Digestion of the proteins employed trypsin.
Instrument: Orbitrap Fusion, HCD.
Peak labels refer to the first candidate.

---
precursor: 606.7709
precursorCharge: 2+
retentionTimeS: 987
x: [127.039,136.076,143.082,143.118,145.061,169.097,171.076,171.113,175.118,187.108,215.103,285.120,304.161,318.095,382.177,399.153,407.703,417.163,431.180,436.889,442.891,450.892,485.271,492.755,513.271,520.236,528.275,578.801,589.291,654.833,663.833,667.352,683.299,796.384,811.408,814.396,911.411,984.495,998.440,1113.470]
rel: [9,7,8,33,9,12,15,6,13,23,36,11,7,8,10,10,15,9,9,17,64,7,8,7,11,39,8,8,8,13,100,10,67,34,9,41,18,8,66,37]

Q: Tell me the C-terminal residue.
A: Arginine (R).

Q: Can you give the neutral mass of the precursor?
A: 1211.527 Da, calculated as (m/z − 1.00728) × 2.

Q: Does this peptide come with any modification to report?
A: Negative.

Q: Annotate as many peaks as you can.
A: 136.076 imm Y, 175.118 y_1, 187.108 a_2, 215.103 b_2, 304.161 y_2, 318.095 internal DSD, 399.153 b_4-H2O, 417.163 b_4, 431.180 internal DSDL, 520.236 y_4, 683.299 y_5, 796.384 y_6, 911.411 y_7, 998.440 y_8, 1113.470 y_9

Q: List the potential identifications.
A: VDSDLYSEER
P(correct): 0.99

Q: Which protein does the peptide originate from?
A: Interferon gamma inducible protein, isoform CRA_a (Ifi47, A6HDU9), residues 202 to 211.